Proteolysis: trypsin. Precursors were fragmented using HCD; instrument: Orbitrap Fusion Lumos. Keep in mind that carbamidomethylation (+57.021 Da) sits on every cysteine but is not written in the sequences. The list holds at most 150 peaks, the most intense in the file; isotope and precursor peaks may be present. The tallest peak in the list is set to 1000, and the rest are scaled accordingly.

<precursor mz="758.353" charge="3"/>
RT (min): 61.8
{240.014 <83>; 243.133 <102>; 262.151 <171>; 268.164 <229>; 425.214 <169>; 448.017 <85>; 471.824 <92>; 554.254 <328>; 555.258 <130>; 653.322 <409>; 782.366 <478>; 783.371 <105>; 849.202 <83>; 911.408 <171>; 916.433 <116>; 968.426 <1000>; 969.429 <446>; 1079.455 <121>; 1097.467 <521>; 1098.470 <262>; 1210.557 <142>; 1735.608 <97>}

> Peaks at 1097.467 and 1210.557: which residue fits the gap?
Gap of 113.090 observed, consistent with residue mass 113.084 for leucine or isoleucine (L/I).

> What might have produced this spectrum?
ATIVNAGSSDFLEGEQ(deam)VEYSR 99%

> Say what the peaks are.
262.151 -> y2, 425.214 -> y3, 554.254 -> y4, 653.322 -> y5, 782.366 -> y6, 911.408 -> y7, 968.426 -> y8, 1097.467 -> y9, 1210.557 -> y10, 916.433 -> b10, 1079.455 -> y9-H2O, 268.164 -> b3-H2O, 243.133 -> LE internal, 555.258 -> y4 13C, 783.371 -> y6 13C, 969.429 -> y8 13C, 1098.470 -> y9 13C

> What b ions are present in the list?
b10.